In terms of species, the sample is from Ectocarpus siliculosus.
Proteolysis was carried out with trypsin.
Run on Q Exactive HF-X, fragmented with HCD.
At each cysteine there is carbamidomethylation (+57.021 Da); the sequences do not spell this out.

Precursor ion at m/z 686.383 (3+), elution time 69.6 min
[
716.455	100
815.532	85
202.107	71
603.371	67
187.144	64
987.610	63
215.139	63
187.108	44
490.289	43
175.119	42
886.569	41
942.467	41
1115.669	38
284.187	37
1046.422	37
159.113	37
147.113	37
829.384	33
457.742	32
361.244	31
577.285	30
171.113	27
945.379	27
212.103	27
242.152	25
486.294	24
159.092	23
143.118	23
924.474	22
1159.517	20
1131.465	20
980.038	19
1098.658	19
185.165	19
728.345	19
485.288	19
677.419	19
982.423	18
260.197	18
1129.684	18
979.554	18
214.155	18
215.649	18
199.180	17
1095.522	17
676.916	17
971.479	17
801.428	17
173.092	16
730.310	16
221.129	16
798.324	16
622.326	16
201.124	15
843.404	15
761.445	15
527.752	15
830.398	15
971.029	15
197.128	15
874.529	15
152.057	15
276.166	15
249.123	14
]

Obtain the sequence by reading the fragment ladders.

Given a precursor m/z of 686.383 and a charge of 3+, the neutral mass equals 2056.127 Da.

y series, reading in from the C-terminus, initial value water plus a proton (19.018):
y1 147.113: +128.095 = K
y2 260.197: +113.084 = L/I
y3 361.244: +101.047 = T
y4 490.289: +129.045 = E
y5 603.371: +113.082 = L/I
y6 716.455: +113.084 = L/I
y7 815.532: +99.077 = V
y8 886.569: +71.037 = A
y9 987.610: +101.041 = T
y10 1115.669: +128.059 = Q
From the final y ion to the whole peptide (MH+): 941.47 = residues left unassigned

Starting from a proton (1.007), the b series reads from the N-terminus:
b2 187.108: +186.101 = a mass that would fit S + V
b 728.345: +541.237 = residues left unassigned
b 829.384: +101.039 = T
b 942.467: +113.083 = L/I

Reading, N- to C-terminus: <186.101><541.237>TLQTAVLLETLK (unresolved stretches are given as masses). Read L as L or I.

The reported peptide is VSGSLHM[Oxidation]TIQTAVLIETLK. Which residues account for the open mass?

186.101 Da is VS, whose residues add up to 186.100.
541.237 Da is GSLHM[Oxidation], whose residues add up to 541.232.
Its calculated mass is 2056.124 Da, and the precursor gives 2056.127.

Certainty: confident
Peak identities:
* 143.118 = int(AV-CO)
* 147.113 = y1
* 159.113 = a2
* 171.113 = int(AV)
* 173.092 = int(TA)
* 187.108 = b2
* 187.144 = int(TI-CO)
* 197.128 = int(TI-H2O)
* 201.124 = int(SL)
* 214.155 = int(IQ-CO)
* 215.139 = int(TI)
* 242.152 = int(IQ)
* 260.197 = y2
* 361.244 = y3
* 490.289 = y4
* 577.285 = b11-H2O(2+)
* 603.371 = y5
* 716.455 = y6
* 728.345 = b7
* 815.532 = y7
* 829.384 = b8
* 886.569 = y8
* 924.474 = b9-H2O
* 942.467 = b9
* 971.029 = y18-NH3(2+)
* 987.610 = y9
* 1098.658 = y10-NH3
* 1115.669 = y10